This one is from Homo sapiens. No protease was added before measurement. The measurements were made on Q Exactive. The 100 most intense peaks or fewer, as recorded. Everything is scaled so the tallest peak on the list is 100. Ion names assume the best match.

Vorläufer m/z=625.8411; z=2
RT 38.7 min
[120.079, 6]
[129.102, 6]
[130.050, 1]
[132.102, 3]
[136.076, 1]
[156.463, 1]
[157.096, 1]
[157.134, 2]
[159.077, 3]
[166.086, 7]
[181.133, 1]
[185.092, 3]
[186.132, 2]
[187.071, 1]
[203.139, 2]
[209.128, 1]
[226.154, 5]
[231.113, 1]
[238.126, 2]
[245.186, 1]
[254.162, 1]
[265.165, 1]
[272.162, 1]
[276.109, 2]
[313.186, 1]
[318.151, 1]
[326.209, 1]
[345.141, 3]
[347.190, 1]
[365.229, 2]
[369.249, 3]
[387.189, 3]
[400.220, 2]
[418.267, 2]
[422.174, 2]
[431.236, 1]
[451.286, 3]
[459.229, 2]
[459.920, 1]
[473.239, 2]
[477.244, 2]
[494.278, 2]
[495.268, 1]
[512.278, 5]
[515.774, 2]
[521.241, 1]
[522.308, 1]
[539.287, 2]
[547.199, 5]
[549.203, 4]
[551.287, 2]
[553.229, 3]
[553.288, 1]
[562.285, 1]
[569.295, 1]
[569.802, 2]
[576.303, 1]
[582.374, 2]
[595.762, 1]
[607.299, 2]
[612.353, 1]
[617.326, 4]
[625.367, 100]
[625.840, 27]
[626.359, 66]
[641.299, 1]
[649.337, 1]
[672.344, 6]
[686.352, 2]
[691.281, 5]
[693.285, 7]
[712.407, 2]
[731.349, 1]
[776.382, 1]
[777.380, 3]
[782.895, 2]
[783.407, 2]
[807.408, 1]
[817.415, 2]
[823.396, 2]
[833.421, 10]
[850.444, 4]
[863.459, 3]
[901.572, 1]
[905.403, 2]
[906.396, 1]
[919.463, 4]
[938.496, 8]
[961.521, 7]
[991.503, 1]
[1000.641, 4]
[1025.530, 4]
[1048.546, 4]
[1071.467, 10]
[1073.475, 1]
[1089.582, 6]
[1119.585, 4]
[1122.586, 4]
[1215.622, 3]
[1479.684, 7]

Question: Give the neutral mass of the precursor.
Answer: (m/z − 1.00728) × 2 = 1249.668 Da.

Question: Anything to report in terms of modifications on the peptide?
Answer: No, none.

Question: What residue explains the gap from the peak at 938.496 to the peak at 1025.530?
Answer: The observed gap, 87.034, agrees with the residue mass of serine (S), 87.032.

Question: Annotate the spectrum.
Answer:
132.10: y_1
203.14: y_2
418.27: y_4
712.41: y_6
938.50: y_8
1025.53: y_9
1122.59: y_10
226.15: b_2
313.19: b_3
539.29: b_5
686.35: b_6
833.42: b_7
961.52: b_8
1048.55: b_9
1119.59: b_10
272.16: y_3-H2O
553.29: y_10-NH3++
209.13: b_2-NH3
515.77: b_9-H2O++
551.29: b_10-H2O++
617.33: prec-NH3++
625.84: prec++
521.24: int(PEFF)
649.34: int(PEFFK)
120.08: immonium F

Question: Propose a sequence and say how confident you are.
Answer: KPSPEFFKSAL (99%)

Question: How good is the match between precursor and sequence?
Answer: Compared with the calculated m/z (625.8426), the error amounts to -2.4 ppm.